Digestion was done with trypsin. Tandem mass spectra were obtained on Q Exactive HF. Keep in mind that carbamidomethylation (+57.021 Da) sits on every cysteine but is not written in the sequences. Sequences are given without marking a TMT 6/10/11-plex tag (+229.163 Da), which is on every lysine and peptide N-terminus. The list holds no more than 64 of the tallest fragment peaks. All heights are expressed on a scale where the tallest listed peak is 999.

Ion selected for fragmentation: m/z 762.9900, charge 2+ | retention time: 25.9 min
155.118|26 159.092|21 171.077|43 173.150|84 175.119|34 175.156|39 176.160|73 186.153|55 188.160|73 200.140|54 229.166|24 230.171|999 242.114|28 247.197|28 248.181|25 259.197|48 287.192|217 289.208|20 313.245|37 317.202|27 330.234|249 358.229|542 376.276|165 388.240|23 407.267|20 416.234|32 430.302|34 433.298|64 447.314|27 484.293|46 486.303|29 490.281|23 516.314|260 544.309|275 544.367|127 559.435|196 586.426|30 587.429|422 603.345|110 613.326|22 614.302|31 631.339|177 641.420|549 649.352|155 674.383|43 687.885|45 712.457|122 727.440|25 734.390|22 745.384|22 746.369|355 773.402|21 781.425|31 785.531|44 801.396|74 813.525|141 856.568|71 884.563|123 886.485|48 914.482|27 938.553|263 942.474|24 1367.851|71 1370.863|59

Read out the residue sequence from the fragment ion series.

At charge 2+, a precursor m/z of 762.9900 gives a neutral mass of 1523.965 Da.

y-ion ladder, read starting at the C-terminus, from H2O plus a proton (19.018):
y1 376.276: +357.258 = K(+229.16)
y2 447.314: +71.038 = A
y3 544.367: +97.053 = P
y4 641.420: +97.053 = P
y5 712.457: +71.037 = A
y7 938.553: +226.096 = perhaps E + P (order unknown)
End of the y ladder to MH+: 586.42 = K(+229.16) with the terminal +229.16

The b ions, taken from the N-terminus, build up from a proton (1.007):
b1 587.429: +586.422 = K(+229.16) with the terminal +229.16
b3 813.525: +226.096 = perhaps E + P (order unknown)
b4 884.563: +71.038 = A

Putting the steps together: K[226.096 Da]APPAK. This is not a full sequence.

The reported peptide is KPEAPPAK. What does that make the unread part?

PE weighs 226.095, for the gap of 226.096.
Peptide mass: 1523.964 Da (calculated).

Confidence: firm, 99%
Labelled peaks: 230.171 [tag ion] | 641.420 [y4+] | 587.429 [b1+] | 938.553 [y7+] | 559.435 [a1+] | 376.276 [y1+] | 813.525 [b3+] | 544.367 [y3+] | 884.563 [b4+] | 712.457 [y5+] | 856.568 [a4+] | 785.531 [a3+] | 447.314 [y2+]